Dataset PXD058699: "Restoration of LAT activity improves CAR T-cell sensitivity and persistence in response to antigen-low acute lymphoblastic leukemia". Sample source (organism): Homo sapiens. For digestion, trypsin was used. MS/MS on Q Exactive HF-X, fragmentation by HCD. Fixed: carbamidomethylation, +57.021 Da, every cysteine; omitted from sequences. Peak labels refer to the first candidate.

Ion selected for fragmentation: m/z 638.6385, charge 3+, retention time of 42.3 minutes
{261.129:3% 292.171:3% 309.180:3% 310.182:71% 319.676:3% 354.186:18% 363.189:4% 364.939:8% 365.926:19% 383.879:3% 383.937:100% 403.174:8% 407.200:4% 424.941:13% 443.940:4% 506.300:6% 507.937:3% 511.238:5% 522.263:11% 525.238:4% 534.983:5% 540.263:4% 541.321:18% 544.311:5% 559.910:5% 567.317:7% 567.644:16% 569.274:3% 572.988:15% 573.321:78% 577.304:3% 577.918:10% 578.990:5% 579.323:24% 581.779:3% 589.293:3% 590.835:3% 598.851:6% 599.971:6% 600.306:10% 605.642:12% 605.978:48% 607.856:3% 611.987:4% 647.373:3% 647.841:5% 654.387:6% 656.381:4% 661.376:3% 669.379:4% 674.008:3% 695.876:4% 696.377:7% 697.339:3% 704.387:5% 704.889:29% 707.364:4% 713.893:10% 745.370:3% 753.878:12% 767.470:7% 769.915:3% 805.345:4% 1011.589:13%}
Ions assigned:
261.129 b2-NH3+
292.171 y2-H2O+
310.182 y2+
319.676 b5-H3PO4++
403.174 b6-H3PO4++
407.200 b3+
506.300 y8++
522.263 y4+
525.238 b8-H3PO4++
581.779 b9-H3PO4++
605.978 parent-H3PO4+++
647.841 b10-H3PO4++
654.387 y5+
753.878 b12-H3PO4++
767.470 y6+
805.345 b6-H3PO4+
1011.589 y8+
Hits:
* DR(+6)ES(ph)R(+6)S(ph)PFLK(+4)PDER(+6) 99%
Formula: C55[13C]18H116[2H]4N24O31P2; Calculated mass: 1912.8882 Da; Bonds covered: 6 of 13; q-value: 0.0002; Protein: Splicing factor, arginine/serine-rich 19 (SCAF1, Q9H7N4); Organism: Homo sapiens; Neutral mass: 1912.894 Da; Stretches of unproven order: D1-E3, S4-S6, P7-F8, P11-D12, E13-R14